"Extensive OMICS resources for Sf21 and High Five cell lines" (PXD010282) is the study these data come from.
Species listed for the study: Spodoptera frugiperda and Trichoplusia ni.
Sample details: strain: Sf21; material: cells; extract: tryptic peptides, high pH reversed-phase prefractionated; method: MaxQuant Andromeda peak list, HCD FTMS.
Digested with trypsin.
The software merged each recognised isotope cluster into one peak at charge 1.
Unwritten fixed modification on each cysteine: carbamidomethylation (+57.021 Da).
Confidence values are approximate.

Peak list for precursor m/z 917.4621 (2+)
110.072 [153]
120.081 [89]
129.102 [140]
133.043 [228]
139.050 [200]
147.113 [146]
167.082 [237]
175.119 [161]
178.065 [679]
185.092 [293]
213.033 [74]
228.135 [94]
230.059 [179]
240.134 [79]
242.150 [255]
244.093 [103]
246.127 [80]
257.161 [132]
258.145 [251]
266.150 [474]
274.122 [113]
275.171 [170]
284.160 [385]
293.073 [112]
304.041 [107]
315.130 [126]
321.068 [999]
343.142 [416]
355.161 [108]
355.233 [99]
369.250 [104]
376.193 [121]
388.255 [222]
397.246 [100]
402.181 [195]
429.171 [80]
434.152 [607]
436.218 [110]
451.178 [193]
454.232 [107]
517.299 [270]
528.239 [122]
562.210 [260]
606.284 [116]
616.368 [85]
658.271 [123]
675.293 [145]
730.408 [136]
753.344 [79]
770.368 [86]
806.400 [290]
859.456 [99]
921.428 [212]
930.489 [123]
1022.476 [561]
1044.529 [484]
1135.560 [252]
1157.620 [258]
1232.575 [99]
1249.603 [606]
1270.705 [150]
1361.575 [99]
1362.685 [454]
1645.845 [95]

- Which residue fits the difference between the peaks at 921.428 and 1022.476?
  The two peaks differ by 101.048; this matches threonine (T), residue mass 101.048.

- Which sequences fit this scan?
  * STPSVINLTDTVTESNR | secure, 99%

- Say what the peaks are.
  y1 at 175.119 | y3 at 376.193 | y5 at 606.284 | y7 at 806.400 | y8 at 921.428 | y9 at 1022.476 | y10 at 1135.560 | y11 at 1249.603 | y12 at 1362.685 | y15 at 1645.845 | y11-NH3 at 1232.575 | b4-H2O at 355.161 | b5-H2O at 454.232 | a3 at 258.145 | internal-PSV-H2O at 266.150 | internal-PSV at 284.160 | internal-PSVI at 397.246